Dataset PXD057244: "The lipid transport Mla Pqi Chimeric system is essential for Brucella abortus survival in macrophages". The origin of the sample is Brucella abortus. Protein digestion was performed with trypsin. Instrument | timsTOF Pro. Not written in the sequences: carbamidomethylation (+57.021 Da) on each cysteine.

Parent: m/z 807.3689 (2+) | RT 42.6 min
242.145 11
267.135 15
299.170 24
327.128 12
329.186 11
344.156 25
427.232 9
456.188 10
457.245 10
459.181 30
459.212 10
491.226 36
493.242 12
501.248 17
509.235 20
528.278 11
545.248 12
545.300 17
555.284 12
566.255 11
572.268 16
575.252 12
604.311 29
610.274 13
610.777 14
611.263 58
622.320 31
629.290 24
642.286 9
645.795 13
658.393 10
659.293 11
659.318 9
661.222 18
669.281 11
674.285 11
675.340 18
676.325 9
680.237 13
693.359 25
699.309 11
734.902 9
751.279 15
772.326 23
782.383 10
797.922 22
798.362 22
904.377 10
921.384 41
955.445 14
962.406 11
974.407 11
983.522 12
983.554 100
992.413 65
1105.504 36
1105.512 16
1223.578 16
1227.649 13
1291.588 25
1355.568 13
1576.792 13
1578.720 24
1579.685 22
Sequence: IQSGADSMMALNAGTF - near certain
Modifications: none
Explained intensity: 41%
Bonds covered: 8 of 15
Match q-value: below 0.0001
Species: Brucella abortus
Precursor neutral mass: 1612.723 Da
Residues whose order the peaks leave open: I1-S3, G4-A5, N12-G14, T15-F16
Peak assignments:
242.145 11 n/a
267.135 15 y2
299.170 24 internal ALN
327.128 12 n/a
329.186 11 b3
344.156 25 internal QSGA
427.232 9 n/a
456.188 10 n/a
457.245 10 b5
459.181 30 n/a
459.212 10 n/a
491.226 36 y5-H2O
493.242 12 n/a
501.248 17 n/a
509.235 20 y5
528.278 11 n/a
545.248 12 n/a
545.300 17 n/a
555.284 12 n/a
566.255 11 n/a
572.268 16 b6
575.252 12 n/a
604.311 29 y6-H2O
610.274 13 n/a
610.777 14 n/a
611.263 58 n/a
622.320 31 y6
629.290 24 n/a
642.286 9 n/a
645.795 13 n/a
658.393 10 n/a
659.293 11 b7
659.318 9 n/a
661.222 18 n/a
669.281 11 n/a
674.285 11 n/a
675.340 18 y7-H2O
676.325 9 y7-NH3
680.237 13 n/a
693.359 25 y7
699.309 11 n/a
734.902 9 n/a
751.279 15 n/a
772.326 23 b8-H2O
782.383 10 n/a
797.922 22 n/a
798.362 22 precursor-H2O++
904.377 10 n/a
921.384 41 b9
955.445 14 y9
962.406 11 n/a
974.407 11 b10-H2O
983.522 12 n/a
983.554 100 n/a
992.413 65 b10
1105.504 36 b11
1105.512 16 n/a
1223.578 16 n/a
1227.649 13 n/a
1291.588 25 n/a
1355.568 13 y14-NH3
1576.792 13 n/a
1578.720 24 n/a
1579.685 22 n/a